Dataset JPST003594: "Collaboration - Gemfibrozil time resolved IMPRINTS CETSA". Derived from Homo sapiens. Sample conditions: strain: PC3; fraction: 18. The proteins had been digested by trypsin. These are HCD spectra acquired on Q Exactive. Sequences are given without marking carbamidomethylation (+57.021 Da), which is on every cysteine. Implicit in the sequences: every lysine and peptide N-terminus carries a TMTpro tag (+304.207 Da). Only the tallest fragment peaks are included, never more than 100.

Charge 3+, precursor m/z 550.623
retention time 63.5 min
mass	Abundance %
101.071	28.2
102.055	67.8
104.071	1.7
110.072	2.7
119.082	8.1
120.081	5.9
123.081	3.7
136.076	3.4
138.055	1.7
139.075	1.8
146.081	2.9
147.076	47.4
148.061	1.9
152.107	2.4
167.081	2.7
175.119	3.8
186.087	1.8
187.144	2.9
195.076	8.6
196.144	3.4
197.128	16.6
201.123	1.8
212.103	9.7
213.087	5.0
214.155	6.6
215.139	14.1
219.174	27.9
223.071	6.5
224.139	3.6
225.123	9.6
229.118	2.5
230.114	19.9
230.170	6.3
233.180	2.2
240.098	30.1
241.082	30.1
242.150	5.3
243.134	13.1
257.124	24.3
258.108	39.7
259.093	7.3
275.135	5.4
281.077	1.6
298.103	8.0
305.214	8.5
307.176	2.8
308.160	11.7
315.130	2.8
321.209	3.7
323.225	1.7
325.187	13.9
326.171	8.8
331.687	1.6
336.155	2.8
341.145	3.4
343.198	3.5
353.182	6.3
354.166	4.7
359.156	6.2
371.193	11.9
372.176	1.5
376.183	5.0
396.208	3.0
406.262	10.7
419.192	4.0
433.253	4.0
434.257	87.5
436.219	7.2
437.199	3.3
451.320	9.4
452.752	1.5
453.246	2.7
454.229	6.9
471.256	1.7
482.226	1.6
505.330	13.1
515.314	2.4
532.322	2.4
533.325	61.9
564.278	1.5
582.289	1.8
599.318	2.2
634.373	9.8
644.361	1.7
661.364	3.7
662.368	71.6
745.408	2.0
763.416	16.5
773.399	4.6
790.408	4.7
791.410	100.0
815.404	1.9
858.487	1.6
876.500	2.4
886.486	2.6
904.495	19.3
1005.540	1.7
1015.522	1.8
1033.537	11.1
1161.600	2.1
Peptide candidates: {"EVEELEQLTQQ": "almost certain"}
Explained intensity: 77%
Backbone bonds with an ion: 10 of 10
From protein: Zyxin (ZYX, Q15942)
Position in protein: 355-365
Precursor neutral mass: 1648.847 Da
Termini: one end was not made by the enzyme
Order not shown by the fragments: none
What each peak is:
ion	m/z
b4	791.410
b1	434.257
b3	662.368
imm E	102.055
b2	533.325
y1	147.076
y2-NH3	258.108
internal EE-H2O	241.082
imm Q	101.071
y2-H2O	257.124
internal TQ	230.114
b5	904.495
internal LT-H2O	197.128
a4	763.416
internal LT	215.139
internal QLT-H2O	325.187
internal EL	243.134
a2	505.330
internal LEQ	371.193
b6	1033.537
a1	406.262
a3	634.373
internal TQ-H2O	212.103
internal EL-H2O	225.123
tag ion	305.214
internal EE	259.093
internal QL-CO	214.155
internal LEQ-H2O	353.182
y3-NH3	359.156
y2	275.135
internal QL	242.150
y3	376.183
internal EEL-H2O	354.166
b4-H2O	773.399
internal QLT	343.198
internal LT-CO	187.144
b5-H2O	886.486
internal VE	229.118
b2-H2O	515.314
a5	876.500
y5-H2O	599.318
b7	1161.600
internal VE-CO	201.123
b6-H2O	1015.522
y4-H2O	471.256
b3-H2O	644.361
a6	1005.540
internal EEL	372.176